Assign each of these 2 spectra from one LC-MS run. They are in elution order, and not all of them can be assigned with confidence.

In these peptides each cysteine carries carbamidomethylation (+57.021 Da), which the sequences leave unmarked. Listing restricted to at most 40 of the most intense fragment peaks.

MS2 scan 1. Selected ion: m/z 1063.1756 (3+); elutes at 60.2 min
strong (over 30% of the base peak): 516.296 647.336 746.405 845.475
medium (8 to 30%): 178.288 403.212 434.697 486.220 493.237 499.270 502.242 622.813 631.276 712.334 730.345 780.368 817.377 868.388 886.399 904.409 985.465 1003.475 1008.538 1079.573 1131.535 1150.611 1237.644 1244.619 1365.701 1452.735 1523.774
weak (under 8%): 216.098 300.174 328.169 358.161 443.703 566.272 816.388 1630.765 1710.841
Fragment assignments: no assignments
Leading candidate: none found

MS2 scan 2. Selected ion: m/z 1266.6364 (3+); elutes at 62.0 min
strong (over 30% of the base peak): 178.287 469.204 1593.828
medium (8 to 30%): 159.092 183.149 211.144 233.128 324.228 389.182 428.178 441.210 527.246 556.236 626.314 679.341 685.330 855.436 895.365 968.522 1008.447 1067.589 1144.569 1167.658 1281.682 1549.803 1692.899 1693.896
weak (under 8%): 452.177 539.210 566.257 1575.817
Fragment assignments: no assignments
Leading candidate: unassigned

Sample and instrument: Taxonomy: Escherichia coli. Conditions of this sample: run type: fraction series; strain: K12; material: affinity pull-down eluate from cell lysate; genotype: SPA-tagged nusG; treatment: anti-FLAG pull-down, bait NusG; extract: sulfo-SDA crosslinked tryptic peptides, peptide size exclusion fraction; fraction: SEC fraction 06. Digestion: trypsin. Acquisition was done on Orbitrap Fusion Lumos.